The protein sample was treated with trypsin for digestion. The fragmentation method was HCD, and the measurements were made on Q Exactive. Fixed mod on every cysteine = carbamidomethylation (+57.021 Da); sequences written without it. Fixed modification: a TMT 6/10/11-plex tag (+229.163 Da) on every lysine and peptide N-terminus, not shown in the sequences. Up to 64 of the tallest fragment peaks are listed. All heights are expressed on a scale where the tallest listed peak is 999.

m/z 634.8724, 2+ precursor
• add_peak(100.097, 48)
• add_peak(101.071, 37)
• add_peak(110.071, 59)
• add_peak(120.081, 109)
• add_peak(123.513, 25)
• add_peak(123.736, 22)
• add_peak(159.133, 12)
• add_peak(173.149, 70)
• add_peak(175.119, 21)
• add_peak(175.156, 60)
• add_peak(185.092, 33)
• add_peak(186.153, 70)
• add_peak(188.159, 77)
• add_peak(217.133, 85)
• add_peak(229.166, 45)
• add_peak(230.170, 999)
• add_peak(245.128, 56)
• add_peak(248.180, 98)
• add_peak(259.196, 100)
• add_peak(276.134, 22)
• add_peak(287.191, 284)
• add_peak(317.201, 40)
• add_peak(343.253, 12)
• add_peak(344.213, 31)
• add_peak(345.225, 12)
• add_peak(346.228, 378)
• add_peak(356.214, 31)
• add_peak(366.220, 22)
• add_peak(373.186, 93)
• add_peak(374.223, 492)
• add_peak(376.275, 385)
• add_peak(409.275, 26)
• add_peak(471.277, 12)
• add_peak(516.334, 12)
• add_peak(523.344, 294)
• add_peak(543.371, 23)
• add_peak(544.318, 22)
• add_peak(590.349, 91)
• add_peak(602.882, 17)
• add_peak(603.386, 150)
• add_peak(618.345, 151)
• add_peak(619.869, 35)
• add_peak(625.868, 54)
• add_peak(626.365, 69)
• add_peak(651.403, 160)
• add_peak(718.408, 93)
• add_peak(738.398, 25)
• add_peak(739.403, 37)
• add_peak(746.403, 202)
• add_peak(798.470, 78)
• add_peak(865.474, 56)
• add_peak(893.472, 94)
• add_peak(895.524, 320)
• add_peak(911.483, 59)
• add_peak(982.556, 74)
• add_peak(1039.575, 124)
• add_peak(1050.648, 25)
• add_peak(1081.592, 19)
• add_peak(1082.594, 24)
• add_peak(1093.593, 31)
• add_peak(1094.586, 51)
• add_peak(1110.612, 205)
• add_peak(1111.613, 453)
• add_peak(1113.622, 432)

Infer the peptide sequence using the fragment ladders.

The neutral mass of the precursor (m/z 634.8724, 2+) is 1267.730 Da.

y-ion series, C-terminus onward, starting at 19.018 (water plus a proton):
y1 376.275: +357.257 = K(+229.16)
y2 523.344: +147.069 = F
y3 651.403: +128.059 = Q
y4 798.470: +147.067 = F
y5 895.524: +97.054 = P
y6 982.556: +87.032 = S
Last y ion to whole peptide (MH+): 286.18 = G with the terminal +229.16

The b ladder begins at 1.007 (a proton) and is read from the N-terminus:
b1 287.191: +286.184 = G with the terminal +229.16
b2 374.223: +87.032 = S
b3 471.277: +97.054 = P
b4 618.345: +147.068 = F
b5 746.403: +128.058 = Q
b6 893.472: +147.069 = F
Last b ion to whole peptide (MH+, less water): 357.25 = K(+229.16)

Answer: the peptide is GSPFQFK, with calculated mass 1267.733 Da.

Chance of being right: 0.99
Peak labels: 230.170 = intact tag; 374.223 = b2+; 376.275 = y1+; 346.228 = a2+; 895.524 = y5+; 523.344 = y2+; 287.191 = b1+; 746.403 = b5+; 651.403 = y3+; 618.345 = b4+; 120.081 = imm(F); 259.196 = a1+; 893.472 = b6+; 718.408 = a5+; 373.186 = int(PFQ); 590.349 = a4+; 217.133 = int(PF-CO); 798.470 = y4+; 982.556 = y6+; 626.365 = parent-NH3++; 245.128 = int(PF); 865.474 = a6+; 625.868 = parent-H2O++; 101.071 = imm(Q); 185.092 = int(SP); 356.214 = b2-H2O+; 276.134 = int(FQ); 471.277 = b3+